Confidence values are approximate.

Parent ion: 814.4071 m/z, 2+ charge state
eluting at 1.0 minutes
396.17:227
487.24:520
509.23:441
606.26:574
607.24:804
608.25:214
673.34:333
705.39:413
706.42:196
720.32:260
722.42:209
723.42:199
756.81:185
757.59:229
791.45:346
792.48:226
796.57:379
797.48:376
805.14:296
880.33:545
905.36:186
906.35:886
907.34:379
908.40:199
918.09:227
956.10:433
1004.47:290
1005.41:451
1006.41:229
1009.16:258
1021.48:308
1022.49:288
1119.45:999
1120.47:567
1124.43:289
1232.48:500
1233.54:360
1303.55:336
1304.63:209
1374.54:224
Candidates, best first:
- GPVAALNVDALSEDQ(deam)K (95%)
Modified residues: deamidation on Q15
Formula: C69H114N18O27
Calculated mass: 1626.8101 Da
Share of listed intensity explained: 64%
Bond coverage: 9 of 15
Order not fixed by the main ion series: G1-V3, S12-K16
Peak labels: [(396.17, "b5"), (509.23, "b6"), (606.26, "b7-NH3"), (607.24, "y5"), (608.25, "y5 iso1"), (720.32, "y6"), (722.42, "b8"), (791.45, "y7"), (792.48, "y7 iso1"), (805.14, "p-H2O²⁺"), (906.35, "y8"), (907.34, "y8 iso1"), (1004.47, "b11-NH3"), (1005.41, "y9"), (1006.41, "y9 iso1"), (1021.48, "b11"), (1119.45, "y10"), (1120.47, "y10 iso1"), (1232.48, "y11"), (1233.54, "y11 iso1"), (1303.55, "y12"), (1304.63, "y12 iso1"), (1374.54, "y13")]

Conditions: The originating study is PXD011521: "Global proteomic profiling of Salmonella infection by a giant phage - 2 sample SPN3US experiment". The peptides come from proteins digested with trypsin. Note that the instrument was LTQ Orbitrap Velos. Fragment m/z values are accurate only to about 0.5.